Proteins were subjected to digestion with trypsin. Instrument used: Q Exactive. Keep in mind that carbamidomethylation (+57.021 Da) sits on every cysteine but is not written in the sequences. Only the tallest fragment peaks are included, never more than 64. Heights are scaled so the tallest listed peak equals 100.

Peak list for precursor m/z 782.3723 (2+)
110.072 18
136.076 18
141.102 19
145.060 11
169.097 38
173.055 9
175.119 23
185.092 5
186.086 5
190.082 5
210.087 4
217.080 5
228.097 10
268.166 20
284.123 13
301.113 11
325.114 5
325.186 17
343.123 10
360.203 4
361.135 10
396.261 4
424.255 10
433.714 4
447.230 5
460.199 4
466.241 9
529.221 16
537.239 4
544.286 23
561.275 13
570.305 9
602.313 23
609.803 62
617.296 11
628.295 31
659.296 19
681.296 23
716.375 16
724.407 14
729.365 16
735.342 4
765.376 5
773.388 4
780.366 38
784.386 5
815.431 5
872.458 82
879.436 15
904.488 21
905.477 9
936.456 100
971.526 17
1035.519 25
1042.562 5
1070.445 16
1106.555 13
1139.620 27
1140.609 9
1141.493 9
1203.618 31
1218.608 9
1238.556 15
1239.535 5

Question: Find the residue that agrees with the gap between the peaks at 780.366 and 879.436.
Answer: A residue mass of 99.068, that of valine (V), matches the observed gap of 99.070.

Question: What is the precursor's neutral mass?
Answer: 1562.730 Da. Working: subtract the proton mass 1.00728 from the m/z, then multiply by 2.

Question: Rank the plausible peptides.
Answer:
#1 GSTDPAVGVVSM[+15.9949]SGGAR (prob. 99%)

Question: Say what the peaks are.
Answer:
  145.060 b2
  175.119 y1
  186.086 internal GGA
  228.097 b3-H2O
  268.166 internal PAV
  284.123 internal DPA
  325.186 internal PAVG
  343.123 b4-H2O
  360.203 y4
  361.135 b4
  424.255 internal PAVGV
  447.230 y5
  529.221 b6
  602.313 y13^2
  617.296 y7-CH4SO
  628.295 b7
  681.296 y7
  780.366 y8
  784.386 b9
  815.431 y9-CH4SO
  872.458 y10-CH4SO
  879.436 y9
  936.456 y10
  971.526 y11-CH4SO
  1035.519 y11
  1042.562 y12-CH4SO
  1106.555 y12
  1139.620 y13-CH4SO
  1203.618 y13

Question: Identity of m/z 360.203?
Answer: It is y4 at m/z 360.203: the last 4 residues (GGAR), charge 1+.

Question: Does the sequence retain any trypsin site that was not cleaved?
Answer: Zero missed sites.